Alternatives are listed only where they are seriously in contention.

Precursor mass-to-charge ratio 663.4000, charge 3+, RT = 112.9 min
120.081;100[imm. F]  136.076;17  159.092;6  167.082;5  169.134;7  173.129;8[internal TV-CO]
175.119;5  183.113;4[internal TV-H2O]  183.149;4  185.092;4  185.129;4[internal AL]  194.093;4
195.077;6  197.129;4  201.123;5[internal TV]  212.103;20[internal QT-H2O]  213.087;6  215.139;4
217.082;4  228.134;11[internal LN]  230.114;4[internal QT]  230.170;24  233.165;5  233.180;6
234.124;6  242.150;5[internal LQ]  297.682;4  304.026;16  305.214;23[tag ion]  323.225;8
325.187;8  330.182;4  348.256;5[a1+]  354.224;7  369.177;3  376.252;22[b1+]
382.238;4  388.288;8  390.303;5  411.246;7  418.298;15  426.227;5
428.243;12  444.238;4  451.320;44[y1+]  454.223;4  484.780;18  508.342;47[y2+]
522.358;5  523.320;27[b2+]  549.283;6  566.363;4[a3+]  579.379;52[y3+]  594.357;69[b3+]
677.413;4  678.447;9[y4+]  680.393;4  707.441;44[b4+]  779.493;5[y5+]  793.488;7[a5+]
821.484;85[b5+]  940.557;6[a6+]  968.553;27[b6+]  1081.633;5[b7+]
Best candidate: (+304.21)-AFALNFLQTVAGK(+304.21) - very high, 99%
PTMs: a TMTpro tag on the N-terminus and a TMTpro tag on K13
Formula: C81[13C]14H152N18[15N]4O23
Monoisotopic mass: 1987.1752 Da
Share of listed intensity explained: 71%
Backbone bonds with an ion: 12 of 12
Observed mass: 1987.178 Da

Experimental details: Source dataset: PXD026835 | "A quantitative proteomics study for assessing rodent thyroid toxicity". Taxon: Rattus norvegicus. Male Wistar rats were fed the direct thyroid toxicant propylthiouracil or the indirect toxicant phenytoin at two doses for 2 or 4 weeks, or 4 weeks plus 2 weeks recovery, with vehicle-diet controls, to study thyroid toxicity by multi-omics. Liver and thyroid proteomes were measured in TMTpro 16-plex mixes, each combining treatment groups, controls and a pooled reference. The runs here are the two fractions of one liver TMT mix. Recorded for this sample: strain: Wistar (RjHan:WI), male; material: liver; fraction: 2. Digestion protease: trypsin. Measured on Q Exactive HF (HCD).